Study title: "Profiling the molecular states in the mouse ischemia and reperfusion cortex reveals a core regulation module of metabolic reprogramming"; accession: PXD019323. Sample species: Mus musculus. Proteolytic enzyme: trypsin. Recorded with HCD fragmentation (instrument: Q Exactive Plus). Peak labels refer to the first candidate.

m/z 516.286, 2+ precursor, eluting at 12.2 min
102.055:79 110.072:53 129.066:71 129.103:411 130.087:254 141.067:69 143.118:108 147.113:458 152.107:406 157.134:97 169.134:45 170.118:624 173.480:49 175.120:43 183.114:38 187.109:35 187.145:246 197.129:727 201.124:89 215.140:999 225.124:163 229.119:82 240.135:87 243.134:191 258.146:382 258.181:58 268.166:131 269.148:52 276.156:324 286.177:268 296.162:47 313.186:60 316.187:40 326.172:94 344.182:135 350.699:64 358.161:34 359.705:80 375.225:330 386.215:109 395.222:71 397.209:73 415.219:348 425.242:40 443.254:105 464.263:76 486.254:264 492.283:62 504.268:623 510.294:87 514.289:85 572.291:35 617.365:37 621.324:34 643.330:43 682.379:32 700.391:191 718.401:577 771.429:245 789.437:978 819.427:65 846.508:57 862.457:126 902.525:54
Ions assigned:
y1 +K	147.113
y2 +E	276.156
y3 +V	375.225
y4 +E	504.268
y5 +K(hib)	718.401
y5^2	359.705
y6 +A	789.437
y6^2	395.222
y7 +L	902.525
b2 +EL	243.134
y1-H2O	129.103
y1-NH3	130.087
y2-H2O	258.146
y4-H2O	486.254
y5-H2O	700.391
y5-H2O^2	350.699
y6-H2O	771.429
y6-H2O^2	386.215
y7-NH3^2	443.254
b2-H2O	225.124
b3-H2O	296.162
b4-H2O	510.294
a1	102.055
a2	215.140
a3	286.177
internal EV-CO	201.124
internal EV	229.119
internal K(hib)E-CO	316.187
internal K(hib)E-H2O	326.172
internal K(hib)E	344.182
internal EVE	358.161
internal AK(hib)E-H2O	397.209
internal AK(hib)E	415.219
internal AK(hib)EV	514.289
internal K(hib)EVE	572.291
Top candidate: ELAK(hib)EVEK [90%]
Elemental formula: C45H78N10O17
From protein: 3-hydroxyisobutyrate dehydrogenase, mitochondrial (Hibadh, Q99L13)
Residues: 141-148
Species: Mus musculus
Measured neutral mass: 1030.557 Da
Order not fixed by the main ion series: none